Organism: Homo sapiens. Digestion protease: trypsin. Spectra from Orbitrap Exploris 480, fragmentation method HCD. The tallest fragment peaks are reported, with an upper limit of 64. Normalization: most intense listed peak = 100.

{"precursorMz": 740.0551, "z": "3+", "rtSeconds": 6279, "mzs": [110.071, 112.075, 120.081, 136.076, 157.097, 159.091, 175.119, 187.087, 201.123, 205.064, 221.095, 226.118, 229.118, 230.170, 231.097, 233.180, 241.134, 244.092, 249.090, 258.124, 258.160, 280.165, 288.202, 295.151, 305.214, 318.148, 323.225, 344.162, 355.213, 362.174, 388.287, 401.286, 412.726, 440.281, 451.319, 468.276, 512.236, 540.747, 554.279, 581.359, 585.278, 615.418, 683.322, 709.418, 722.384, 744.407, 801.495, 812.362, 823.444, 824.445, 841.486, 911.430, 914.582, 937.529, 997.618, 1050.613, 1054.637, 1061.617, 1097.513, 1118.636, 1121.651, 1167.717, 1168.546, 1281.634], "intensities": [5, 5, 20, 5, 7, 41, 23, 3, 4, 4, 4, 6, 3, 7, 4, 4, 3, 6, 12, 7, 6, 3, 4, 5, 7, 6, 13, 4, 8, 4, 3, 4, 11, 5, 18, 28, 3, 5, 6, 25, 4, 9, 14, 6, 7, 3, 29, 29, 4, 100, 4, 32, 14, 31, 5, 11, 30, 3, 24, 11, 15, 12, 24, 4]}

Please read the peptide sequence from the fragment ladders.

The precursor, m/z 740.0551 with charge state 3+, has neutral mass 2217.143 Da.

y series, C-terminal end first, starting from the mass of water plus a proton (19.018):
y1 175.119: +156.101 = R
y ion 554.279: +379.160 = a gap (residues unknown)
y ion 683.322: +129.043 = E
y ion 812.362: +129.040 = E
y ion 911.430: +99.068 = V
y ion 1097.513: +186.083 = W
y ion 1168.546: +71.033 = A
y ion 1281.634: +113.088 = L/I
Spacing between the final y ion and MH+: 936.52 = a gap (residues unknown)

b series, reading in from the N-terminus, initial value a proton (1.007):
b1 468.276: +467.269 = Y with the terminal +304.21
b2 581.359: +113.083 = L/I
b3 709.418: +128.059 = Q
b4 824.445: +115.027 = D
b5 937.529: +113.084 = L/I
b6 1050.613: +113.084 = L/I
b7 1121.651: +71.038 = A

Sequence with mass gaps: [TMTpro]-YLQDLLAWVEE[379.160]R. I and L are not distinguished.

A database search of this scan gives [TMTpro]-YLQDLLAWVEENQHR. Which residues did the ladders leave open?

NQH weighs 379.160, for the gap of 379.160.
Calculated mass 2217.150 Da; observed 2217.143 Da.

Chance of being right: 0.99
Peak annotations:
immonium H	110.071
immonium Y	136.076
immonium W	159.091
y1	175.119
DL-CO internal	201.123
DL internal	229.118
QD internal	244.092
AW internal	258.124
y2-NH3	295.151
cleaved tag	305.214
a1	440.281
b1	468.276
y8-NH3++	540.747
y4	554.279
b2	581.359
y5	683.322
b3	709.418
y6	812.362
b4	824.445
y7	911.430
b5	937.529
b6	1050.613
y8	1097.513
b7	1121.651
y9	1168.546
y10	1281.634